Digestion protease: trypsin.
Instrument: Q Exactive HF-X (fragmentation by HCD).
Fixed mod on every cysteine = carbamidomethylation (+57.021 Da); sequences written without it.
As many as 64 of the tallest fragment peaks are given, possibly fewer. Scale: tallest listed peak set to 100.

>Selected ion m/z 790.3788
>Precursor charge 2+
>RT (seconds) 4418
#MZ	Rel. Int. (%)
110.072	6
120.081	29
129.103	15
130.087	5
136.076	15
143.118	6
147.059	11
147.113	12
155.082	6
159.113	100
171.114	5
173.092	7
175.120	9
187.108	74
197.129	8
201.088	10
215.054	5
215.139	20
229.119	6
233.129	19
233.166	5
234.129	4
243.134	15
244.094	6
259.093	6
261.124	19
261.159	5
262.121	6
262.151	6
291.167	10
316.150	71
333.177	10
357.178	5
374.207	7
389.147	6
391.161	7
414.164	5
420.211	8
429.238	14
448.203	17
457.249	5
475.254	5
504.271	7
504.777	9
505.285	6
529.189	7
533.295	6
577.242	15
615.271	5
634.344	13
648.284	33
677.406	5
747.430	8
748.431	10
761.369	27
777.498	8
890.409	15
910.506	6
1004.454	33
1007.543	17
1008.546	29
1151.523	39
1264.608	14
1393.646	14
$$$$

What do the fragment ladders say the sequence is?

Taking the precursor at m/z 790.3788 with its charge of 2+, we get a neutral mass of 1578.743 Da.

Here is the y series, read from the C-terminus and starting from water plus a proton (19.018):
y1 147.113: +128.095 = K
y ion 333.177: +186.064 = tentatively W, or A + D, or E + G, order unknown
y ion 448.203: +115.026 = D
y ion 577.242: +129.039 = E
y ion 648.284: +71.042 = A
y ion 761.369: +113.085 = L/I
y ion 890.409: +129.040 = E
y ion 1004.454: +114.045 = N
y ion 1151.523: +147.069 = F
y ion 1264.608: +113.085 = L/I
y ion 1393.646: +129.038 = E
The gap from the last y ion to the whole peptide (MH+) is 186.10, which corresponds to tentatively S + V, order unknown

b ions: N-terminus first, starting mass one proton (1.007):
b2 187.108: +186.101 = tentatively S + V, order unknown
b3 316.150: +129.042 = E
b4 429.238: +113.088 = L/I

Result: <gap 186.101>ELFNELAED<gap 186.064>K, incomplete where a mass is shown. L is written for L/I.

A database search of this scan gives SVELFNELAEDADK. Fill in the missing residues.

- SV: calculated 186.100, observed 186.101
- AD: calculated 186.064, observed 186.064
Calculated mass 1578.741 Da; observed 1578.743 Da.

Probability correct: 99%
Ion assignments:
m/z 147.11: y1
m/z 333.18: y3
m/z 448.20: y4
m/z 577.24: y5
m/z 648.28: y6
m/z 761.37: y7
m/z 890.41: y8
m/z 1004.45: y9
m/z 1151.52: y10
m/z 1264.61: y11
m/z 1393.65: y12
m/z 187.11: b2
m/z 316.15: b3
m/z 429.24: b4
m/z 129.10: y1-H2O
m/z 130.09: y1-NH3
m/z 159.11: a2
m/z 173.09: internal AE-CO
m/z 201.09: internal AE
m/z 215.14: internal EL-CO
m/z 229.12: internal VE
m/z 233.17: internal LF-CO
m/z 243.13: internal EL
m/z 244.09: internal NE
m/z 261.16: internal LF
m/z 262.12: internal FN
m/z 357.18: internal NEL
m/z 391.16: internal FNE
m/z 120.08: imm F